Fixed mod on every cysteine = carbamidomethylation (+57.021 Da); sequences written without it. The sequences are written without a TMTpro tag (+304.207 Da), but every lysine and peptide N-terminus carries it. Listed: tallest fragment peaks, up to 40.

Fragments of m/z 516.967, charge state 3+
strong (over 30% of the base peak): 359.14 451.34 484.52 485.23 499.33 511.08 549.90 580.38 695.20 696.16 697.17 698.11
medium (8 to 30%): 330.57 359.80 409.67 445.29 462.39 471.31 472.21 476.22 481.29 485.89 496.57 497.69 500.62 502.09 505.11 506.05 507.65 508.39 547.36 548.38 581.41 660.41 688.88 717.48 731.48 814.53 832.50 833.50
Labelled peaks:
* 409.67 = y4 2+
* 445.29 = y5 2+
* 451.34 = y1
* 485.23 = b6 2+
* 502.09 = y6 2+
* 511.08 = parent-H2O 3+
* 547.36 = b2
* 549.90 = b7 2+
* 580.38 = y2
* 581.41 = y2 isotope
* 660.41 = b3
* 717.48 = y3
* 731.48 = b4
* 814.53 = b5-H2O
* 832.50 = b5
* 833.50 = b5 isotope
Peptide call: NQIATHEK
ID confidence: high, 99%
Other candidates: nothing close
Monoisotopic mass: 1547.8917 Da | Neutral mass: 1547.879 Da | Residues the ladder does not order: N1-Q2

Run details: The analysed material came from Homo sapiens. Recorded for this sample: strain: HEK293A; material: cells; extract: streptavidin pulldown of biotinylated proteins; multiplexed conditions: Galphaq(Q209L)-TurboID, Galphaq(wild type)-TurboID, TurboID-CaaX control. Proteins were cut into peptides with trypsin. The instrument in this experiment was Orbitrap Fusion; ions were fragmented by CID. Expect fragment mass errors of up to 0.5 m/z.